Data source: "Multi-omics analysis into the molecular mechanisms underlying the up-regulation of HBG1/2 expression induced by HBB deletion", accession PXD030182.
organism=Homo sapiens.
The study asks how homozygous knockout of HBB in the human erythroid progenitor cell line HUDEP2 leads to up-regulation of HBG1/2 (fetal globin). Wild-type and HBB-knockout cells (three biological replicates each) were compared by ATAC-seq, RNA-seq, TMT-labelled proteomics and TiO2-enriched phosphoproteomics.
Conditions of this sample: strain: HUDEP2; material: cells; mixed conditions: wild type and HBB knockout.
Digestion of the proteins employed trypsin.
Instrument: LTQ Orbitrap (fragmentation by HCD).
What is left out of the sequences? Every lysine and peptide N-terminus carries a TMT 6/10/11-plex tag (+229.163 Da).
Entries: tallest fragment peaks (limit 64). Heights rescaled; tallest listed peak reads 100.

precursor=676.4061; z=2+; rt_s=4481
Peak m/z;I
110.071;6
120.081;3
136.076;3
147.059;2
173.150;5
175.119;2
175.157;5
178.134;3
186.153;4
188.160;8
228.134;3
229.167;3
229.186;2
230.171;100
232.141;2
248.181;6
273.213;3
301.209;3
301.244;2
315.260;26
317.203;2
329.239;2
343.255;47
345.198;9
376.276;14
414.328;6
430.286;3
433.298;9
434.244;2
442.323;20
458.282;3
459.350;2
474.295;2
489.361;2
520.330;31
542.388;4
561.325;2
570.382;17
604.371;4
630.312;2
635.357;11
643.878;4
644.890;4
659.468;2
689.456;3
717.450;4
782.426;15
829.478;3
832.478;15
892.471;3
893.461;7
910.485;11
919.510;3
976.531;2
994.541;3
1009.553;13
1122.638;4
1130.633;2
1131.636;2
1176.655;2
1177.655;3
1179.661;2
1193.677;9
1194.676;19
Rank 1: LVQFDSGK
Certainty: 99%
Formula: C56[13C]8H104N12[15N]2O17
Precursor error: +4.7 ppm
Explained intensity: 70%
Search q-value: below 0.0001
Source protein: E1A-binding protein p400 (EP400, Q96L91)
Order taken from the database: none
Peak labels: 120.081 [Imm-F], 228.134 [internal VQ], 230.171 [cleaved tag], 315.260 [a1], 343.255 [b1], 376.276 [y1], 414.328 [a2], 433.298 [y2], 442.323 [b2], 520.330 [y3], 542.388 [a3], 570.382 [b3], 635.357 [y4], 689.456 [a4], 717.450 [b4], 782.426 [y5], 832.478 [b5], 892.471 [y6-H2O], 893.461 [y6-NH3], 910.485 [y6], 919.510 [b6], 976.531 [b7], 1009.553 [y7]